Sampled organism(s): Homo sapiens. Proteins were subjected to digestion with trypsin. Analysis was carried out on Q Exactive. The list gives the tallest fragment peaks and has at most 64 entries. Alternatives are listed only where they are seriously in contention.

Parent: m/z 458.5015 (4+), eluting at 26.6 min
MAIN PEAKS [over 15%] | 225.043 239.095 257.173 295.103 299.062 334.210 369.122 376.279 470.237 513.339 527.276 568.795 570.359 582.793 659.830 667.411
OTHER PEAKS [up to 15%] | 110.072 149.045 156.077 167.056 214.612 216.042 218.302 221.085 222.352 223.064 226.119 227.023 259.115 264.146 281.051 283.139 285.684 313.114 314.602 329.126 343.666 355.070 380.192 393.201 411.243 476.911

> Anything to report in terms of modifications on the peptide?
Yes, report a TMT 6/10/11-plex tag on the N-terminus, phosphorylation on Y2 and a TMT 6/10/11-plex tag on K12.

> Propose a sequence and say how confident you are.
[+229.1629]-GY[+79.9663]RVPGPQPGHK[+229.1629] (99%)

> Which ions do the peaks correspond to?
m/z 582.79: b8++
m/z 470.24: b6++
m/z 659.83: b10++
m/z 376.28: y1
m/z 513.34: y2
m/z 667.41: y4
m/z 570.36: y3
m/z 257.17: y2++
m/z 334.21: y4++
m/z 110.07: imm H
m/z 393.20: b4++
m/z 216.04: imm Y(ph)
m/z 380.19: PGPQ internal
m/z 285.68: y3++
m/z 343.67: b3++
m/z 226.12: PQ internal

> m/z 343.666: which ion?
The peak at m/z 343.666 is the ion b3++, which here means the first 3 residues (GYR), charge 2+.